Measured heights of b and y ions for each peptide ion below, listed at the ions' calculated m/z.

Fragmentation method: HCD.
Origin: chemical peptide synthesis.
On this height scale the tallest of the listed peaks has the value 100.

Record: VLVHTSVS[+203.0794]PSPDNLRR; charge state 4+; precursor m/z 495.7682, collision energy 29
175.119 / 23 <y1>
213.160 / 100 <b2>
279.677 / 34 <y4^2>
312.228 / 10 <b3>
385.717 / 27 <y6^2>
429.233 / 7 <y7^2>
449.287 / 34 <b4>
477.759 / 67 <y8^2>
550.335 / 7 <b5>
736.435 / 9 <b7>

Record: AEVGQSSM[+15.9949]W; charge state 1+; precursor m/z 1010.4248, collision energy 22
201.087 / 4 <b2>
300.155 / 9 <b3>
352.133 / 26 <y2>
439.165 / 19 <y3>
485.235 / 44 <b5>
526.197 / 50 <y4>
572.267 / 51 <b6>
654.255 / 23 <y5>
659.299 / 34 <b7>
711.277 / 94 <y6>
806.335 / 83 <b8>
810.345 / 100 <y7>
939.388 / 3 <y8>

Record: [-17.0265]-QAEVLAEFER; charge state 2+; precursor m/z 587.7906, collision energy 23
175.119 / 5 <y1>
183.076 / 3 <b2>
304.162 / 6 <y2>
312.119 / 24 <b3>
382.701 / 3 <y6^2>
411.187 / 78 <b4>
432.235 / 5 <y7^2>
451.230 / 23 <y3>
524.271 / 33 <b5>
580.273 / 36 <y4>
595.309 / 15 <b6>
651.310 / 100 <y5>
724.351 / 4 <b7>
764.394 / 73 <y6>
863.462 / 5 <y7>